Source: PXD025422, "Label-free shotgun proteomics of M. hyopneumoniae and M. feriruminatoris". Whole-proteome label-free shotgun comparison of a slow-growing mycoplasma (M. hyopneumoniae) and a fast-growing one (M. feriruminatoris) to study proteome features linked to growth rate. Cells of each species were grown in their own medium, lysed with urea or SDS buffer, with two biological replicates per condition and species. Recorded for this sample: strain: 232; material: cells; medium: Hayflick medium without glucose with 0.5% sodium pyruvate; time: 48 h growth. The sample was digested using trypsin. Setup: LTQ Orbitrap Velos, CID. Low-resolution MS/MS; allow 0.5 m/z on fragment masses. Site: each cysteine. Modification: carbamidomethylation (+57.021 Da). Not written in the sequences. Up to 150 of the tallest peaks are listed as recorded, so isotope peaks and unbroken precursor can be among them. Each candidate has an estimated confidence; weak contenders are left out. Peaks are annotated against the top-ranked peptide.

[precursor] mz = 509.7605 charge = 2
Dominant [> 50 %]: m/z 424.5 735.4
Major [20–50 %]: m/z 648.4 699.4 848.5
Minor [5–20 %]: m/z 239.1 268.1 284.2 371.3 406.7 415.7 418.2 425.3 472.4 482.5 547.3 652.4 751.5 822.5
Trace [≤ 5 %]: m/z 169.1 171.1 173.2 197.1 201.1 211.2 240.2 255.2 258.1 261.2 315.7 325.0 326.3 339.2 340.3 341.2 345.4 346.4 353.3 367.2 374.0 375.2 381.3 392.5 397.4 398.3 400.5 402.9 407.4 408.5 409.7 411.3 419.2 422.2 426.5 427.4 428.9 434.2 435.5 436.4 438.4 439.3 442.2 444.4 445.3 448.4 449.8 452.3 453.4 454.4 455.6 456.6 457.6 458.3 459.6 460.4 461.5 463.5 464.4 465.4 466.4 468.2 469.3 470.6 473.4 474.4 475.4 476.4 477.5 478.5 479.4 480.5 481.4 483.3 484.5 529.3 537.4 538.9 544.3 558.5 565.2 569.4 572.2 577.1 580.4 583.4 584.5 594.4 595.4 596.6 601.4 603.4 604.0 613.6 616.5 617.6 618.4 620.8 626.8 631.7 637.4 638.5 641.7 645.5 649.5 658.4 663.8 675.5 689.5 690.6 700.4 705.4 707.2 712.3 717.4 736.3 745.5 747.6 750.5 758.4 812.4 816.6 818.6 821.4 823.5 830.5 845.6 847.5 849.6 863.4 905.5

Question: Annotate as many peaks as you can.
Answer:
- y3 +YVH, 418.2
- y4 +E, 547.3
- y5 +T, 648.4
- y6 +S, 735.4
- y7 +I, 848.5
- y7²⁺, 424.5
- y8²⁺ +L, 481.4
- b2 +GL, 171.1
- b3 +I, 284.2
- b4 +S, 371.3
- b5 +T, 472.4
- b6 +E, 601.4
- y6-H2O, 717.4
- b5-H2O, 454.4
- y3 13C, 419.2
- b5 13C, 473.4
- y5 13C, 649.5
- y6 13C, 736.3
- y7 13C, 849.6

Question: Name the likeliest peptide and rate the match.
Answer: GLISTEYVH
Match probability: 90%
Not ruled out: -

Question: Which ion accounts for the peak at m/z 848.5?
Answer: Ion y7 is the peak at m/z 848.5: the last 7 residues (ISTEYVH), charge 1+.

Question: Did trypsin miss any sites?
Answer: No.